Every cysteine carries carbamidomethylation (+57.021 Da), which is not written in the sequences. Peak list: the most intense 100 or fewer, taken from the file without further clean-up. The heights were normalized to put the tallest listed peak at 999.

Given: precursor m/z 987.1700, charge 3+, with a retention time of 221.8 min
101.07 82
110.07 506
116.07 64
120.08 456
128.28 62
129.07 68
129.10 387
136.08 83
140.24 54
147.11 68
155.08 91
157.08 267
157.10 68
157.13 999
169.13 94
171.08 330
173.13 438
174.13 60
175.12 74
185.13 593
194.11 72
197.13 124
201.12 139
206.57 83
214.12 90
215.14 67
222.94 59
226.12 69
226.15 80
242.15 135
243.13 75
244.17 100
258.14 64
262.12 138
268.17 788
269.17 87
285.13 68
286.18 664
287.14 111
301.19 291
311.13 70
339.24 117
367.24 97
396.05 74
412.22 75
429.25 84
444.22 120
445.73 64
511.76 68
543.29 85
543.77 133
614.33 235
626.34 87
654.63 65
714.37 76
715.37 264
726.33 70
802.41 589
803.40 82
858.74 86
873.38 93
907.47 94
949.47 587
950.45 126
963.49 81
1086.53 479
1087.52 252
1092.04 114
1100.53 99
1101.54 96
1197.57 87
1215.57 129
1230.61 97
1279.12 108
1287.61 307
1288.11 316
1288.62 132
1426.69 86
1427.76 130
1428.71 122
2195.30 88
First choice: ALTVGGFIEEEKEDLLQHFSTANQGPK as its M+1 isotope
P(correct): 90%
Monoisotopic mass: 2957.4771 Da; Explained intensity: 72%; Bond coverage: 15 of 26; Species: Homo sapiens; Precursor neutral mass: 2958.488 Da (M+1 peak); Order not shown by the fragments: A1-L2, F7-I8, E9-Q17
Identified fragments:
mz,ion
101.07,Imm-Q
110.07,Imm-H
120.08,Imm-F
129.10,y1-H2O
147.11,y1
155.08,int(GP)
157.10,int(VG)
157.13,a2
173.13,int(TV-CO)
185.13,b2
197.13,int(LT-H2O)
201.12,int(TV)
214.12,int(VGG)
215.14,int(LT)
226.15,y2-H2O
242.15,int(LQ)
243.13,int(IE)
244.17,y2
258.14,int(EK)
262.12,int(GGF)
268.17,b3-H2O
269.17,b3-H2O isotope
285.13,int(HF)
286.18,b3
287.14,int(TAN)
301.19,y3
367.24,b4-H2O
412.22,y4-NH3
429.25,y4
543.29,y5
543.77,y10^2+
614.33,y6
715.37,y7
802.41,y8
949.47,y9
1086.53,y10
1100.53,y19^2+
1197.57,y11-NH3
1230.61,y21^2+
1279.12,y23-NH3^2+
1287.61,y23^2+
1288.11,y23^2+ isotope

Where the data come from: Species sampled: Homo sapiens. The sample: material: peripheral blood mononuclear cells; treatment: untreated control; extract: nuclear proteins; method: Q Exactive LC-MS/MS. The sample was digested using trypsin. The fragments were produced by HCD.